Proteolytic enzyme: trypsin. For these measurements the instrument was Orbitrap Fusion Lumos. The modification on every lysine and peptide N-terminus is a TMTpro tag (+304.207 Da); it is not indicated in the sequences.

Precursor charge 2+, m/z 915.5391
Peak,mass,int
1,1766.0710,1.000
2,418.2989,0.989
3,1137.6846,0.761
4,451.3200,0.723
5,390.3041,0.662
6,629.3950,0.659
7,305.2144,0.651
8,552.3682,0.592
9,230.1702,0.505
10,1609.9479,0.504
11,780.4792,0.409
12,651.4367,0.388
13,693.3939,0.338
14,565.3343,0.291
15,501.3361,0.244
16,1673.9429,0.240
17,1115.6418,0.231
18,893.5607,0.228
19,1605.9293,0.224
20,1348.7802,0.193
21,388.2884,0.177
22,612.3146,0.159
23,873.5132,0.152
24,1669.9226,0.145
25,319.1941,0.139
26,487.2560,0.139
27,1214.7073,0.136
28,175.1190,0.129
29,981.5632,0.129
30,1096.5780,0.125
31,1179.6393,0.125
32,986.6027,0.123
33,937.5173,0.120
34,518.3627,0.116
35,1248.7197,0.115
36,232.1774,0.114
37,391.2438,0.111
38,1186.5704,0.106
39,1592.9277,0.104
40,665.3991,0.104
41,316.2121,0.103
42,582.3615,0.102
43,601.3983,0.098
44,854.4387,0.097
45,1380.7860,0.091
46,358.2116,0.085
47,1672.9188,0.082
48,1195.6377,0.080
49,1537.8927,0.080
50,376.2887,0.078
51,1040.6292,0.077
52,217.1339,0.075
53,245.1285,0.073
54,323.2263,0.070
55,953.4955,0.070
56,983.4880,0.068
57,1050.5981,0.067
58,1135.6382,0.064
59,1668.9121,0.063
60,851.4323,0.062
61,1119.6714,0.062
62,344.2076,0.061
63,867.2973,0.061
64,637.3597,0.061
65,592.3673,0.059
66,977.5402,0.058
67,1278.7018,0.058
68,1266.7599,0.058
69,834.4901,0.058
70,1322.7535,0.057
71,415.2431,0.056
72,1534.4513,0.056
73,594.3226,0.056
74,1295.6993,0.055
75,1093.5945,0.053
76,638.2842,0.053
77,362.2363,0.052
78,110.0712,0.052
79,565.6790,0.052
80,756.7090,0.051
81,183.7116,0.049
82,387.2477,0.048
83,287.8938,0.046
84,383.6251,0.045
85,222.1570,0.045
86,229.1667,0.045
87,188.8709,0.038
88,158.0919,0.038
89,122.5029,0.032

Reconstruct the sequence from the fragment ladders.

Converting the precursor at m/z 915.5391 (2+) to neutral mass gives 1829.064 Da.

In the y series, reading runs from the C-terminus and begins at water plus a proton (19.018):
y1 451.3200: +432.3022 = K(+304.21)
y2 552.3682: +101.0482 = T
y3 651.4367: +99.0685 = V
y4 780.4792: +129.0425 = E
y5 893.5607: +113.0815 = L/I
y6 1040.6292: +147.0685 = F
y7 1137.6846: +97.0554 = P
Taking the last y ion from MH+ leaves 692.39 = a stretch that the mass alone does not identify

The b series is read from the N-terminus and starts from a proton (1.007):
b1 418.2989: +417.2916 = L/I with the terminal +304.21
b2 565.3343: +147.0354 = M(+15.99)
b3 693.3939: +128.0596 = Q
b5 937.5173: +244.1234 = maybe F + P, or L/I + M; order not shown
b6 1050.5981: +113.0808 = L/I
b7 1179.6393: +129.0412 = E
b8 1278.7018: +99.0625 = V
Last b ion to whole peptide (MH+, less water): 533.36 = maybe K(+304.21) + T; order not shown

IM(ox)QPFLEVTK, calculated mass 1829.062 Da, is the peptide that was matched. The masses do not tell L from I, so that choice is not read from the ladders.

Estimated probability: 99%
Identified fragments: {"305.21": "intact tag", "358.21": "internal-PFL", "390.30": "a1", "418.30": "b1", "451.32": "y1", "487.26": "internal-PFLE", "501.34": "b2-64", "552.37": "y2", "565.33": "b2", "629.40": "b3-64", "651.44": "y3", "665.40": "a3", "693.39": "b3", "780.48": "y4", "873.51": "b5-64", "893.56": "y5", "937.52": "b5", "986.60": "b6-64", "1040.63": "y6", "1050.60": "b6", "1115.64": "b7-64", "1119.67": "y7-18", "1137.68": "y7", "1179.64": "b7", "1214.71": "b8-64", "1248.72": "y8-17", "1278.70": "b8", "1348.78": "y9-64"}